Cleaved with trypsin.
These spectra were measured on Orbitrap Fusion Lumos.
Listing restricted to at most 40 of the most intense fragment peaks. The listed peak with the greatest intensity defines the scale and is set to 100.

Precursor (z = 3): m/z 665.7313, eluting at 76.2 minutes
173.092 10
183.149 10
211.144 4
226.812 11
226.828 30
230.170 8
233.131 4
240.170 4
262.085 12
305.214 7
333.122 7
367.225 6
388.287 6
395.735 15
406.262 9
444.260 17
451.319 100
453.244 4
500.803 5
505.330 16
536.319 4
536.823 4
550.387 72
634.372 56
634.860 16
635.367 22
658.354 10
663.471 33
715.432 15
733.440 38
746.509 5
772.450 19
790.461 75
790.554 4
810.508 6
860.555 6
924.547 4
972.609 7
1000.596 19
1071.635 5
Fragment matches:
- y1 +K[TMTpro], 451.32
- y2 +V, 550.39
- y3 +L, 663.47
- y4 +M[Oxidation], 810.51
- y5 +N, 924.55
- b1 +[TMTpro]-T, 406.26
- b2 +V, 505.33
- b3 +E, 634.37
- b4 +V, 733.44
- b5 +G, 790.46
- b7 +PL, 1000.60
- b8 +A, 1071.64
- y4-64, 746.51
- y5-64, 860.56
- b4-18, 715.43
- b5-18, 772.45
- a7, 972.61
- PL-28 internal, 183.15
- PL internal, 211.14
- NM[Oxidation] internal, 262.09
- ANM[Oxidation] internal, 333.12
- intact tag, 305.21
Match: [TMTpro]-TVEVGPLANM[Oxidation]LVK[TMTpro]
Match probability: 0.99
Modifications: a TMTpro tag on the N-terminus, oxidation on M10 and a TMTpro tag on K13; Elemental formula: C77[13C]14H157N17[15N]4O25S; Theoretical neutral mass: 1994.1731 Da; Mass error: -0.5 ppm; Matched intensity: 75%; Residues whose order the peaks leave open: P6-L7